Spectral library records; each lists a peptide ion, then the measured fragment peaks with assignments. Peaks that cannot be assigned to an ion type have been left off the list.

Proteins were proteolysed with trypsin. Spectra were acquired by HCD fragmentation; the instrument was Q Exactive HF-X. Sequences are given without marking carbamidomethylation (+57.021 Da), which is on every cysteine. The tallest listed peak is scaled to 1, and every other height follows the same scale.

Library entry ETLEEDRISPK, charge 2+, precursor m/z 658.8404
102.055 : 0.112 [a1]
129.102 : 0.596 [y1-18]
130.086 : 0.156 [y1-17]
147.112 : 0.507 [y1]
185.092 : 0.204 [internal-SP]
201.122 : 0.086 [internal-IS]
203.102 : 0.234 [a2]
213.086 : 0.412 [b2-18]
215.139 : 0.111 [internal-TL]
226.154 : 0.240 [y2-18]
231.097 : 0.277 [b2]
243.133 : 0.118 [internal-LE]
244.165 : 1.000 [y2]
326.170 : 0.241 [b3-18]
331.197 : 0.176 [y3]
543.791 : 0.384 [y9^2]
594.315 : 0.216 [y10^2]
600.384 : 0.091 [y5]
649.833 : 0.924 [prec-18^2]
715.402 : 0.208 [y6]
826.442 : 0.097 [y7-18]
844.446 : 0.448 [y7]
873.395 : 0.103 [b7]
973.485 : 0.612 [y8]
1073.519 : 0.455 [b9]
1086.577 : 0.411 [y9]
Certainty: near certain

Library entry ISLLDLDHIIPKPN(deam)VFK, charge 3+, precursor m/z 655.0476
147.112 : 0.250 [y1]
173.128 : 0.597 [a2]
201.123 : 0.457 [b2]
211.143 : 0.075 [internal-IP]
213.087 : 0.097 [internal-PN(deam)]
226.155 : 0.102 [internal-PK]
251.151 : 0.102 [internal-HI]
253.094 : 0.118 [internal-DH]
294.182 : 0.236 [y2]
296.195 : 0.458 [b3-18]
312.156 : 0.185 [internal-PN(deam)V]
314.205 : 0.099 [b3]
366.175 : 0.142 [internal-LDH]
393.247 : 0.202 [y3]
429.236 : 0.086 [internal-SLLD]
457.227 : 0.125 [internal-LDLD]
479.259 : 0.117 [internal-LDHI]
481.202 : 0.156 [internal-DLDH]
537.304 : 0.090 [internal-PKPN(deam)V]
605.328 : 0.548 [y5]
684.370 : 0.123 [internal-PKPN(deam)VF]
711.399 : 0.096 [y12^2]
733.418 : 0.121 [y6]
768.921 : 0.341 [y13^2]
825.466 : 0.474 [y14^2]
830.477 : 1.000 [y7]
882.002 : 0.293 [y15^2]
907.486 : 0.334 [b8]
916.515 : 0.162 [y16-18^2]
925.523 : 0.800 [y16^2]
943.558 : 0.559 [y8]
1020.573 : 0.378 [b9]
1056.632 : 0.208 [y9]
Certainty: near certain

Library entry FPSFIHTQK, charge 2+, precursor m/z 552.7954
84.045 : 0.092 [Q-17 immonium]
84.081 : 0.140 [K-17 immonium]
86.097 : 1.000 [L/I immonium]
101.071 : 0.160 [Q immonium]
110.071 : 0.101 [H immonium]
120.081 : 0.586 [F immonium]
129.102 : 0.166 [y1-18]
130.086 : 0.101 [y1-17]
147.113 : 0.156 [y1]
157.097 : 0.037 [internal-PS-28]
185.092 : 0.065 [internal-PS]
217.134 : 0.131 [a2]
245.130 : 0.089 [b2]
258.145 : 0.033 [y2-17]
332.161 : 0.066 [b3]
376.220 : 0.068 [y3]
430.734 : 0.045 [y7^2]
470.255 : 0.053 [y8-18^2]
479.262 : 0.392 [y8^2]
495.263 : 0.050 [y4-18]
513.277 : 0.089 [y4]
626.361 : 0.073 [y5]
773.429 : 0.068 [y6]
842.453 : 0.030 [y7-18]
860.462 : 0.170 [y7]
957.511 : 0.051 [y8]
Certainty: near certain

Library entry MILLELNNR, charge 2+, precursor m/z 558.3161
84.045 : 0.062 [E-18 immonium]
86.097 : 1.000 [L/I immonium]
87.056 : 0.024 [N immonium]
102.055 : 0.040 [E immonium]
104.053 : 0.106 [M immonium]
175.119 : 0.090 [y1]
217.137 : 0.516 [a2]
245.132 : 0.226 [b2]
358.214 : 0.079 [b3]
403.204 : 0.039 [y3]
516.286 : 0.095 [y4]
645.331 : 0.196 [y5]
758.413 : 0.186 [y6]
871.497 : 0.270 [y7]
984.582 : 0.020 [y8]
Certainty: near certain